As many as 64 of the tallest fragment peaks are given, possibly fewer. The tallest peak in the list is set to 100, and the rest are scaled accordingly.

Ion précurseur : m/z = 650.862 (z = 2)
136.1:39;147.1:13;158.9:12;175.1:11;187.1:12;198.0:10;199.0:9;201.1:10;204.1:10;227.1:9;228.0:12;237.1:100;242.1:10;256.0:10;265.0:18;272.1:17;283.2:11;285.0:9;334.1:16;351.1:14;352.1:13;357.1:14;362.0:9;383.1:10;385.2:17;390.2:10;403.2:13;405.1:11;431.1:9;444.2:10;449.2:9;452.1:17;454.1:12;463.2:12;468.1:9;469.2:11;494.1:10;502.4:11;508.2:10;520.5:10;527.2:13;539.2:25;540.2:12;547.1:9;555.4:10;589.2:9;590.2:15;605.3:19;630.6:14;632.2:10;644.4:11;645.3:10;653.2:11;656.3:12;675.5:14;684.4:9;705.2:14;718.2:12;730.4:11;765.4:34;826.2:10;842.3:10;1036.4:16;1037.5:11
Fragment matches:
  237.1 a2
  136.1 Y immonium
  765.4 y7
  539.2 y5
  265.0 b2
  452.1 y4
  1036.4 y10
  334.1 b3-H2O or y3-NH3
  351.1 y3
  147.1 y1
  540.2 y5 isotope
  1037.5 y10 isotope
  405.1 b4-H2O
  508.2 a5
  204.1 y2
Putative IDs:
  TYSAIILSTFGK, 0.99
PTMs: none
Formula: C61H97N13O18
Monoisotopic mass: 1299.7075 Da
Cleavages seen: 7 of 11
Species: Trichodesmium erythraeum
Residues the ladder does not order: T1-Y2, S3-I5

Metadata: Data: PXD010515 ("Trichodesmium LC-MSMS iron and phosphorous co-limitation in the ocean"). The sample was taken from Trichodesmium erythraeum IMS101. Experimental condition: strain: IMS101. The proteins were cleaved with trypsin. Mass spectrometer: Orbitrap Fusion. Fragment tolerance: 0.5 m/z.